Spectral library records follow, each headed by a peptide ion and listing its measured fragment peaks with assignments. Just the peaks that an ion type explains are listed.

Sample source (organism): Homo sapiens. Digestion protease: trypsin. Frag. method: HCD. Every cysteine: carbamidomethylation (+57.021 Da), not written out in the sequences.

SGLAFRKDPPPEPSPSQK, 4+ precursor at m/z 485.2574
101.071	12	imm. Q
102.055	19	imm. E
117.066	13	a_2
120.081	65	imm. F
129.102	100	y_1-H2O
130.086	76	y_1-NH3
145.061	16	b_2
147.113	90	y_1
258.144	29	b_3
322.173	26	y_6++
357.197	29	b_10+++
421.208	15	internal PPPE
438.241	20	b_8++
459.255	76	y_4
535.294	24	b_10++
546.285	19	y_5
643.340	56	y_6
648.341	38	b_12++
875.471	15	b_8
Posterior probability: 99%